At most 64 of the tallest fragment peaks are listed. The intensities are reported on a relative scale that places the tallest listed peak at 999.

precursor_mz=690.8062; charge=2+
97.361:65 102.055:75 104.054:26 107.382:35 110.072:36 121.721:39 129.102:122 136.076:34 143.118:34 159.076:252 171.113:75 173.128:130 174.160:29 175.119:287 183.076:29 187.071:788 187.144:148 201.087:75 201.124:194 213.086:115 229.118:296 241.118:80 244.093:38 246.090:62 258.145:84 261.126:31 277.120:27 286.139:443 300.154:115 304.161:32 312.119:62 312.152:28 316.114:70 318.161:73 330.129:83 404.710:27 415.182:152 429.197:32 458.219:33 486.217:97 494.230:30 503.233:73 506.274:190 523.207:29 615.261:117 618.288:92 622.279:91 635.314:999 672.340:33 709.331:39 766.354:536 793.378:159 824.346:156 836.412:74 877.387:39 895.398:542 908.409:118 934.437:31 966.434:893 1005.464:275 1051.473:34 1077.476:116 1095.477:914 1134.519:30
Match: DAVEAEMPYAER
Confidence: firm, 99%
Modifications: none
Precursor mass error: -3.5 ppm
From protein: AMP-dependent synthetase and ligase (Pden_2005, A1B3K3)
Organism: Paracoccus denitrificans
Observed mass: 1379.598 Da
Order not shown by the fragments: D1-A2, P8-A10
Annotation:
* 102.055 = E immonium
* 104.054 = M immonium
* 136.076 = Y immonium
* 143.118 = internal AV-CO
* 159.076 = a2
* 171.113 = internal AV
* 175.119 = y1
* 183.076 = internal EA-H2O
* 187.071 = b2
* 201.087 = internal EA
* 201.124 = internal VE-CO
* 229.118 = internal VE
* 258.145 = a3
* 286.139 = b3
* 300.154 = internal AVE
* 304.161 = y2
* 312.119 = internal EAE-H2O
* 330.129 = internal EAE
* 415.182 = b4
* 429.197 = internal VEAE
* 486.217 = b5
* 615.261 = b6
* 618.288 = y5-NH3
* 635.314 = y5
* 766.354 = y6
* 877.387 = y7-H2O
* 895.398 = y7
* 966.434 = y8
* 1095.477 = y9

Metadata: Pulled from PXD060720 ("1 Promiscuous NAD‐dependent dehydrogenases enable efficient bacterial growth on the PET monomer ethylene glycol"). The biological source of the sample is Paracoccus denitrificans SD1. Recorded for this sample: material: cells. Enzymatic digestion was performed using trypsin. Acquired on Orbitrap Exploris 480 with HCD.